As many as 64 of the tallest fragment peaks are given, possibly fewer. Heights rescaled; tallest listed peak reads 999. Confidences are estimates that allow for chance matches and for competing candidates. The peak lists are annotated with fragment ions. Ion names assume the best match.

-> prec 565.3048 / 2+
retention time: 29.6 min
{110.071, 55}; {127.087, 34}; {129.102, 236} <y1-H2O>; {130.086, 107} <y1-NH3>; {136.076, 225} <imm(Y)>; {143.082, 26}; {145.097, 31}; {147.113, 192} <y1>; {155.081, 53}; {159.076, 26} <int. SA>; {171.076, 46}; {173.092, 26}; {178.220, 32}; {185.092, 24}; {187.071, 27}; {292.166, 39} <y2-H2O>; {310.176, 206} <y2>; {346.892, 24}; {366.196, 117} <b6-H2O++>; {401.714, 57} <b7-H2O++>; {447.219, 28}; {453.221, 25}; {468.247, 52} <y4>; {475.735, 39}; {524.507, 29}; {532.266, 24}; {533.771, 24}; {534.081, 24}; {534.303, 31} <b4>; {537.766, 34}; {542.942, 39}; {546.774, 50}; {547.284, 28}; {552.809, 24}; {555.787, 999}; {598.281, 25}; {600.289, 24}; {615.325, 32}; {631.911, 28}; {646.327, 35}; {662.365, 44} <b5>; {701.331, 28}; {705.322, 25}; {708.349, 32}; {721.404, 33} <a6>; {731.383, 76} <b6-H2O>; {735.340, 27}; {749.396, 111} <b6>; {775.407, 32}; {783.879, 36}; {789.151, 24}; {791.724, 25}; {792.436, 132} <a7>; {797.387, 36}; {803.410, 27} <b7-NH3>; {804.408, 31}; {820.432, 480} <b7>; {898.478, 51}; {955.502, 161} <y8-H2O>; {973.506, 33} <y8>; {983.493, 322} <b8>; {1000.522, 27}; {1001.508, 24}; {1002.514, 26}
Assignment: RLYTQSAYK
Match probability: 0.99
Formula: C51H80N14O15 | Precursor mass error: +2.0 ppm | Intensity explained: 54% | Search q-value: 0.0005 | Protein match: Pre-mRNA-splicing factor ATP-dependent RNA helicase PRP16 (DHX38, Q92620) | Residues: 867-875 | Taxon: Homo sapiens

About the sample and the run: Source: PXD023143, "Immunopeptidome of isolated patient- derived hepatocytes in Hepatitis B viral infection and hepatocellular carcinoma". Origin (species): Homo sapiens. Recorded for this sample: extract: HLA-I bound peptides (immunoprecipitation). There was no protease digestion in this experiment. Setup: Orbitrap Fusion Lumos, HCD.